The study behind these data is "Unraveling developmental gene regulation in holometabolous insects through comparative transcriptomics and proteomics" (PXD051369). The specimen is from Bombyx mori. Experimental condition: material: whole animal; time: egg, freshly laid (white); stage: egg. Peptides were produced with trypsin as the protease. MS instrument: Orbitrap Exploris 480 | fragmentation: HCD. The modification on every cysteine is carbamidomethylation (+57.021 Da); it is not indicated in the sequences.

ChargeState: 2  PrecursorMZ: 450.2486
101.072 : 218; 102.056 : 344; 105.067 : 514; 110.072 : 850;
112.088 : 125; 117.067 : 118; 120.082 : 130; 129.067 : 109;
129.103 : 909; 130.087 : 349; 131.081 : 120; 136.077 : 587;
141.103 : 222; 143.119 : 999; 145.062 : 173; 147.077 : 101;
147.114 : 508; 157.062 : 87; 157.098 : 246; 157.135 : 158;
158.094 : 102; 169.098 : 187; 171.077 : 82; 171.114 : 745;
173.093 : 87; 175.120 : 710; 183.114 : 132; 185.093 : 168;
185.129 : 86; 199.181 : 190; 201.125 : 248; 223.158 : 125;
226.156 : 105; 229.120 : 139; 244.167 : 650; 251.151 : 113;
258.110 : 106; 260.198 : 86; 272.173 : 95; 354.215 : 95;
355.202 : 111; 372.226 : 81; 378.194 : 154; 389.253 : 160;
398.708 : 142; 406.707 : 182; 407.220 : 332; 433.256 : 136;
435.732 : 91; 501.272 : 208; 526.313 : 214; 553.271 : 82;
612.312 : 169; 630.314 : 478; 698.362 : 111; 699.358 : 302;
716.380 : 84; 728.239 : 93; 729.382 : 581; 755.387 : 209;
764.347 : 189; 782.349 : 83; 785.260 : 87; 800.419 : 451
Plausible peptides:
#1 VAVEEQPK 0.99
Theoretical neutral mass: 898.4760 Da
Precursor mass error: +7.4 ppm
Matched intensity: 43%
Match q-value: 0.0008
Ions assigned:
| m/z | ion |
|---|---|
| 101.072 | imm(Q) |
| 102.056 | imm(E) |
| 129.103 | y1-H2O |
| 130.087 | y1-NH3 |
| 143.119 | a2 |
| 147.114 | y1 |
| 171.114 | b2 |
| 226.156 | y2-H2O |
| 244.167 | y2 |
| 354.215 | y3-H2O |
| 355.202 | y3-NH3 |
| 372.226 | y3 |
| 501.272 | y4 |
| 630.314 | y5 |
| 729.382 | y6 |
| 800.419 | y7 |